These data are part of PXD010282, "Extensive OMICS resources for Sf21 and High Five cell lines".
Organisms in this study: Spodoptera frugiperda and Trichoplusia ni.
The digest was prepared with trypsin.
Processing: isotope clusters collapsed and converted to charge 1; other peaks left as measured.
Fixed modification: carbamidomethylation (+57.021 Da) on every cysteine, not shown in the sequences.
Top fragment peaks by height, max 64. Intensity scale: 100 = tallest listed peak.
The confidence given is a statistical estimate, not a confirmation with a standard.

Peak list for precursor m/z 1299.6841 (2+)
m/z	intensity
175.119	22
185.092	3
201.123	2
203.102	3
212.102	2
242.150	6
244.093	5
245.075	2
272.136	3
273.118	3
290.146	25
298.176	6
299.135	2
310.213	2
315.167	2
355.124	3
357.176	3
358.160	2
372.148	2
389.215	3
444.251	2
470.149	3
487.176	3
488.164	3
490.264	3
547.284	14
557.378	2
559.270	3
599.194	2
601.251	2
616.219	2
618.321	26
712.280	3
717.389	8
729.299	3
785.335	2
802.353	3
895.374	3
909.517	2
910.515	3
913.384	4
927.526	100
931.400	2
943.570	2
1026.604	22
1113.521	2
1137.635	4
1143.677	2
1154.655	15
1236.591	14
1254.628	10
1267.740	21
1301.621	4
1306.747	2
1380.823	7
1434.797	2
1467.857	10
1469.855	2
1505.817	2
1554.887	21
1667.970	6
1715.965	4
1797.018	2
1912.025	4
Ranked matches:
- TTIQDQDELSSLLQVPLVAGTVN(deam)R, probability 99%
Mods: deamidation on N23; Precursor error: -0.5 ppm; Bonds covered: 20 of 23; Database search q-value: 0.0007; Precursor neutral mass: 2597.354 Da; Order not shown by the fragments: I3-Q4, P16-L17
Identified fragments:
- y9, 927.526
- y6, 618.321
- y2, 290.146
- y10, 1026.604
- y1, 175.119
- y12, 1267.740
- y15, 1554.887
- y11, 1154.655
- y5, 547.284
- y14, 1467.857
- y7, 717.389
- y13, 1380.823
- b3-H2O, 298.176
- y16, 1667.970
- internal-IQ, 242.150
- internal-QD, 244.093
- y11-NH3, 1137.635
- y18, 1912.025
- b8-H2O, 913.384
- y3, 389.215
- y2-H2O, 272.136
- internal-QDQD, 487.176
- b5, 559.270
- internal-DQDE, 488.164
- internal-IQD, 357.176
- b2-H2O, 185.092
- b2, 203.102
- y2-NH3, 273.118
- y4, 490.264
- b7, 802.353
- y9-H2O, 909.517
- internal-LS, 201.123
- y17, 1797.018
- b8, 931.400
- b4, 444.251
- internal-DEL, 358.160
- internal-DE, 245.075
- b7-NH3, 785.335
- internal-VPL, 310.213